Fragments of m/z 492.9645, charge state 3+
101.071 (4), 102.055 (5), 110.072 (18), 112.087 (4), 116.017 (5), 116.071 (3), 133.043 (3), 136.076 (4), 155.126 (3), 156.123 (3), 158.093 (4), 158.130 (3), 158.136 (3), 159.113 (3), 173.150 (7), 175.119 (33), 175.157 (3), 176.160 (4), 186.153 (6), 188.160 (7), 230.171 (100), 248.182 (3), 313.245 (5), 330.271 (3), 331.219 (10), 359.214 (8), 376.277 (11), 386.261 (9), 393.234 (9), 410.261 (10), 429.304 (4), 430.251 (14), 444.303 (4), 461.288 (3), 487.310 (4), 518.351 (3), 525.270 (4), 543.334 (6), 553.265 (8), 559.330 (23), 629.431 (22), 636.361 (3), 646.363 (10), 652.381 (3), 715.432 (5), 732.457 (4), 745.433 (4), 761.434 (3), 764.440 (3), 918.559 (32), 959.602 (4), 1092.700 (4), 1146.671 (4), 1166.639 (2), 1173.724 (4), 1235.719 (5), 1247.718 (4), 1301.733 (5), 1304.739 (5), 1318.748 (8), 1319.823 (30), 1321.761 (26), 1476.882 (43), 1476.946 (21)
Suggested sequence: [+229.1629]-TLDSVAK[+229.1629]ER (0.99)
Mods: a TMT 6/10/11-plex tag on the N-terminus and a TMT 6/10/11-plex tag on K7
Molecular formula: C58[13C]8H115N15[15N]2O20
Matched intensity: 47%
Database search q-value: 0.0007
Measured neutral mass: 1475.872 Da
Interpreted peaks:
230.171,whole tag
1476.882,p
175.119,y1
918.559,y6
559.330,b3
646.363,b4
331.219,b1
715.432,y4-NH3
102.055,immonium E
158.093,y1-NH3
1173.724,b7
444.303,b2
732.457,y4
745.433,b5
1146.671,y8
112.087,immonium R-NH3

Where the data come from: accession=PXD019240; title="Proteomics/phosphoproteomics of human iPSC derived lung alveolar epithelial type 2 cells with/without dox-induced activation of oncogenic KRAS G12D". Sample species: Homo sapiens. Recorded for this sample: strain: iPSC line with NKX2-1 GFP and SFTPC tdTomato reporters; material: iPSC-derived alveolar epithelial type 2 cells; genotype: doxycycline-inducible KRAS G12D in AAVS1; extract: whole proteome; tmt mix: doxycycline vs vehicle. The digestion used trypsin. The peptides were measured on Q Exactive HF-X. Charge deconvolution was applied to those fragments whose charge was readable.